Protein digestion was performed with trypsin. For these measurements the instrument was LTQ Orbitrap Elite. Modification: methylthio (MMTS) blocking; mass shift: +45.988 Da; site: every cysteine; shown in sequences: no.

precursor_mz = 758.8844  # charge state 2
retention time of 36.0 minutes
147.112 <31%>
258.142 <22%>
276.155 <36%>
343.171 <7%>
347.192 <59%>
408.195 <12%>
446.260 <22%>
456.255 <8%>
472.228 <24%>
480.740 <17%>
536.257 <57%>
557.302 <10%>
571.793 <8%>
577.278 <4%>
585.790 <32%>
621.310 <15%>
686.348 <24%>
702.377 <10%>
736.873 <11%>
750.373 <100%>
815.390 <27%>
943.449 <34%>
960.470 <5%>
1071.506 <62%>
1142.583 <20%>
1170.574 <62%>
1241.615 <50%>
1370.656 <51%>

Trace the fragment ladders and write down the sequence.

Precursor m/z 758.8844 at 2+ works out to 1515.754 Da neutral mass.

y ions in order from the C-terminus, measured from water plus a proton (19.018):
y1 147.112: +128.094 = K
y2 276.155: +129.043 = E
y3 347.192: +71.037 = A
y4 446.260: +99.068 = V
y6 702.377: +256.117 = a mass that would fit Q + Q
y8 960.470: +258.093 = a mass that would fit E + E
Last y ion to whole peptide (MH+): 556.29 = an open gap

The b series goes from the N-terminus, and its starting value is a proton (1.007):
b(n) 343.171: +342.164 = a gap that fits R + W (order open)
b(n) 456.255: +113.084 = L/I
b(n) 557.302: +101.047 = T
b(n) 686.348: +129.046 = E
b(n) 815.390: +129.042 = E
b(n) 943.449: +128.059 = Q
b(n) 1071.506: +128.057 = Q
b(n) 1170.574: +99.068 = V
b(n) 1241.615: +71.041 = A
b(n) 1370.656: +129.041 = E
From the end of the b ladder to the whole peptide (MH+, less water): 128.09 = K

Reading, N- to C-terminus: [342.164 Da]LTEEQQVAEK (unresolved stretches are given as masses). Read L as L or I.

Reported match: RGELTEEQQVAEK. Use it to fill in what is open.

- RGE: calculated 342.165, observed 342.164
Peptide mass: 1515.753 Da (calculated).

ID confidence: confident, 99%
Matched peaks: 147.112 y1; 276.155 y2; 347.192 y3; 446.260 y4; 702.377 y6; 960.470 y8; 480.740 y8^2; 343.171 b3; 456.255 b4; 557.302 b5; 686.348 b6; 815.390 b7; 408.195 b7^2; 943.449 b8; 472.228 b8^2; 1071.506 b9; 536.257 b9^2; 1170.574 b10; 585.790 b10^2; 1241.615 b11; 621.310 b11^2; 1370.656 b12; 258.142 y2-H2O; 577.278 b10-NH3^2; 1142.583 a10; 750.373 precursor-NH3^2